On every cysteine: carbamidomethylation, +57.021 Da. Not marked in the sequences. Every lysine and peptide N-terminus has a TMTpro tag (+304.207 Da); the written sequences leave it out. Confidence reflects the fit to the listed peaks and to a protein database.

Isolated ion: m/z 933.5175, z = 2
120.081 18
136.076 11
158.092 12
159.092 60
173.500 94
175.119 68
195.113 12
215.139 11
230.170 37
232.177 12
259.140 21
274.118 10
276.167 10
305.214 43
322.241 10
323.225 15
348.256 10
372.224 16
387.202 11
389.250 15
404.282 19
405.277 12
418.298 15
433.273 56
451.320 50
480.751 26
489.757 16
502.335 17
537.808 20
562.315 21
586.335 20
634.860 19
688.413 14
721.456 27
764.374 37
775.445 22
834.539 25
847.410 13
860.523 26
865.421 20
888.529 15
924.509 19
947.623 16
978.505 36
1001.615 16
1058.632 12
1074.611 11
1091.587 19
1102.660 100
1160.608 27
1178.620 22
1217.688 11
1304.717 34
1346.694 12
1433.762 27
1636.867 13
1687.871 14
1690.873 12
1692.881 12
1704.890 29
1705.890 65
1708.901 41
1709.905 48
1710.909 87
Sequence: QESDTLLSWILTR (very high, 99%)
Modifications: only the fixed ones
Molecular formula: C77[13C]7H137N19[15N]2O26
Calculated mass: 1865.0219 Da
Mass error: -0.8 ppm
Matched intensity: 49%
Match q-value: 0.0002
Measured neutral mass: 1865.020 Da
Stretches of unproven order: none
Ions assigned: 1102.660 is y9, 175.119 is y1, 159.092 is immonium W, 433.273 is b1, 305.214 is intact tag, 764.374 is b4, 978.505 is b6, 1304.717 is y11, 1160.608 is b8-18, 1433.762 is y12, 1178.620 is b8, 775.445 is y6, 562.315 is b2, 259.140 is y2-17, 865.421 is b5, 1091.587 is b7, 924.509 is precursor-18^2+, 502.335 is y4, 372.224 is y3-17, 1001.615 is y8, 389.250 is y3, 888.529 is y7, 688.413 is y5, 847.410 is b5-18, 158.092 is y1-17, 1346.694 is b9-18, 405.277 is a1, 387.202 is internal LSW, 215.139 is internal TL, 1217.688 is y10, 276.167 is y2, 274.118 is internal SW

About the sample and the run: The specimen is from Rattus norvegicus. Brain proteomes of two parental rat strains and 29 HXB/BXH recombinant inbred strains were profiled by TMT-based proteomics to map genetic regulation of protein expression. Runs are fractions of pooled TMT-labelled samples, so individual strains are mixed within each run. The sample: material: whole brain. Digestion enzyme: trypsin. The instrument in this experiment was Orbitrap Fusion; ions were fragmented by HCD.